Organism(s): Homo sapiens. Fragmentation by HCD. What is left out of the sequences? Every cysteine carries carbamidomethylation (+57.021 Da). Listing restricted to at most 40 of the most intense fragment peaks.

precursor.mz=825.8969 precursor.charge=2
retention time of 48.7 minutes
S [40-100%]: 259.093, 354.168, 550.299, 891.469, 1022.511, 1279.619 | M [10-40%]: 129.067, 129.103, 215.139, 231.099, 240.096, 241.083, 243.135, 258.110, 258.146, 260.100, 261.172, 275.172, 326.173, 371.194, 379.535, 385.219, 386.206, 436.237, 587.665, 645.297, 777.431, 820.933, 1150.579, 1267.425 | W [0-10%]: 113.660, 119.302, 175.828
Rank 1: EEIEQMNNLFQQK, firm
Mods: none
Calculated mass: 1649.7719 Da
Error: +4.4 ppm
Matched intensity: 81%
Bond coverage: 8 of 12
Source protein: Apoptosis-stimulating of p53 protein 2 (TP53BP2, Q13625)
Protein positions: 212-224
Neutral mass: 1649.779 Da
Order not shown by the fragments: N8-L9, F10-Q11, Q12-K13
Explained peaks:
mz,ion
129.103,y1-H2O
215.139,int EI-CO
231.099,a2
240.096,int EQ-H2O
241.083,b2-H2O
243.135,int EI
258.110,int EQ
258.146,y2-NH3
259.093,b2
275.172,y2
354.168,b3-H2O
371.194,int IEQ
385.219,y3-H2O
386.206,y3-NH3
550.299,y4
777.431,y6
891.469,y7
1022.511,y8
1150.579,y9
1279.619,y10